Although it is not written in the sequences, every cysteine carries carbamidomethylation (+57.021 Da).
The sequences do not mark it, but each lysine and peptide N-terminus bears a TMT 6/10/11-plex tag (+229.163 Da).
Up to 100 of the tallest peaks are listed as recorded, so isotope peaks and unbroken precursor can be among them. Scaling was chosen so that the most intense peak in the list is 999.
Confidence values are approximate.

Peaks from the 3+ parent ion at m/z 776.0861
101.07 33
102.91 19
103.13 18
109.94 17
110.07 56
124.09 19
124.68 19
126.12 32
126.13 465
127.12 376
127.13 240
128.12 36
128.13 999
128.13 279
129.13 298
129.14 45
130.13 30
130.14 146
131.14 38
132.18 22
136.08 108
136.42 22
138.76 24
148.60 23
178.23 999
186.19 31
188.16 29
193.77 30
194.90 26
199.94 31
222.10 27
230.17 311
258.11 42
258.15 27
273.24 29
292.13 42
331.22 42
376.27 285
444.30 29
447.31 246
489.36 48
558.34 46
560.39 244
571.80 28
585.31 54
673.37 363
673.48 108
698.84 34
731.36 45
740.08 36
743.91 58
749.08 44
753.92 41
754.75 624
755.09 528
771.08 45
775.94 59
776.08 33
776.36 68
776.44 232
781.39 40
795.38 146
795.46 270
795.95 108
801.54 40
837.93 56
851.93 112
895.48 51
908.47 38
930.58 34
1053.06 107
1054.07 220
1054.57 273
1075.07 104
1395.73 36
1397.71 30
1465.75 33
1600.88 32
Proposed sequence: TLNDM(ox)RQEYEQLIAK, confident, 99%
Chemical formula: C95[13C]8H170N24[15N]2O32S
Calculated mass: 2325.2404 Da
Error: -1.7 ppm
Explained intensity: 61%
Backbone bonds with an ion: 11 of 14
Protein: Keratin, type I cytoskeletal 9 (KRT9, P35527)
Protein positions: 322-336
Organism: Homo sapiens
Neutral mass: 2325.236 Da
Marked peaks:
376.27 → y1
447.31 → y2
560.39 → y3
673.48 → y4
801.54 → y5
930.58 → y6
753.92 → y10++
331.22 → b1
444.30 → b2
558.34 → b3
673.37 → b4
698.84 → b9++
754.75 → prec-CH4SO+++
776.08 → prec+++
101.07 → imm. Q
136.08 → imm. Y
230.17 → whole tag
126.12 → reporter ion
126.13 → reporter ion
127.12 → reporter ion
127.13 → reporter ion
128.12 → reporter ion
128.13 → reporter ion
128.13 → reporter ion
129.13 → reporter ion
129.14 → reporter ion
130.13 → reporter ion
130.14 → reporter ion
131.14 → reporter ion
755.09 → prec-CH4SO+++ isotope

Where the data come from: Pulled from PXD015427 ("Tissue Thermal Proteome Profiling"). Sampled organism(s): Rattus norvegicus. Proteins were cut into peptides with trypsin. Instrument: Q Exactive, HCD.